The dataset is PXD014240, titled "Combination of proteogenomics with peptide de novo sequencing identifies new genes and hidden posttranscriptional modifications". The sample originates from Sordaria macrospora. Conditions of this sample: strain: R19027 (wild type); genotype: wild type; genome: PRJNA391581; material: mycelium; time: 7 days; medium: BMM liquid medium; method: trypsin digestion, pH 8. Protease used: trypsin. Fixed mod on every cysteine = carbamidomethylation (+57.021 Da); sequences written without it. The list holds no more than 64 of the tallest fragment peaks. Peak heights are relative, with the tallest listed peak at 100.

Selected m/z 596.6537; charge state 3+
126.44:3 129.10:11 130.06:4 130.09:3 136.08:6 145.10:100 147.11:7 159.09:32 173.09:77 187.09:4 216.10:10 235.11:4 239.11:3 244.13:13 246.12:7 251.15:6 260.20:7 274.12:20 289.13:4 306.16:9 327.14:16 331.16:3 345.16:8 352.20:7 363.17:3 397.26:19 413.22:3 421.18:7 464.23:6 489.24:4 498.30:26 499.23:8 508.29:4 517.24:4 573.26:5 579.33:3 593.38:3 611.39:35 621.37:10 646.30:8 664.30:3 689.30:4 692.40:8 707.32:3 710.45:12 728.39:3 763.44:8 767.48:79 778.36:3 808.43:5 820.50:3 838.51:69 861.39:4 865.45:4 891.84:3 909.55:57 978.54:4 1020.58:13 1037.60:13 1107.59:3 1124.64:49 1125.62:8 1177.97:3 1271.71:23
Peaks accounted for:
y1 147.11
y2 260.20
y3 397.26
y4 498.30
y5 611.39
y6 710.45
y7 767.48
y8 838.51
y9 909.55
y10 1037.60
y11 1124.64
y12 1271.71
y15^2 808.43
b2 173.09
b3 244.13
b4 331.16
b5 517.24
b6 664.30
y1-H2O 129.10
y1-NH3 130.09
y5-H2O 593.38
y8-H2O 820.50
y10-NH3 1020.58
b5-H2O 499.23
b6-H2O 646.30
b8-H2O 861.39
a2 145.10
SQ internal 216.10
FS internal 235.11
TH internal 239.11
SW-CO internal 246.12
HI internal 251.15
SW internal 274.12
ASW-H2O internal 327.14
ASW internal 345.16
LTH internal 352.20
FSQ internal 363.17
SWF internal 421.18
imm(W) 159.09
Sequences that fit:
  TAASWFSQAAGVLTHIK	secure
Calculated mass: 1786.9366 Da
Precursor mass error: +1.5 ppm
Matched intensity: 87%
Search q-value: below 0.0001
Species: Sordaria macrospora
Precursor neutral mass: 1786.939 Da
Order not shown by the fragments: T1-A2